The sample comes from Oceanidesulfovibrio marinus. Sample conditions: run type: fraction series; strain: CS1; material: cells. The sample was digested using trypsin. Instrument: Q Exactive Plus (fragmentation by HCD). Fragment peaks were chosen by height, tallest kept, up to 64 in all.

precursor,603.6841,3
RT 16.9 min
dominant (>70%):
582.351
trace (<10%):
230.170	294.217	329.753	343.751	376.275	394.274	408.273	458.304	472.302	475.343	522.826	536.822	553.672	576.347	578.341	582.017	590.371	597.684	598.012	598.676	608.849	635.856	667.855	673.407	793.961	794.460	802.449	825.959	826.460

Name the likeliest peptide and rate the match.
[TMT6plex]-K[TMT6plex]VEQEM[Oxidation]DVK[TMT6plex] (very high, 99%)

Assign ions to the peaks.
y1+ at 376.275; y2+ at 475.343; y3+ at 590.371; b1++ at 294.217; b2++ at 343.751; b3++ at 408.273; b4++ at 472.302; b5++ at 536.822; b7++ at 667.855; y4-CH4SO+ at 673.407; y5-CH4SO+ at 802.449; p-CH4SO+++ at 582.351; p-H2O+++ at 597.684; p-NH3+++ at 598.012; cleaved tag at 230.170

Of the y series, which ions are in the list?
y1, y2 and y3.

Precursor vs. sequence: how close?
Against the calculated m/z of 603.6847, the error is -1.0 ppm.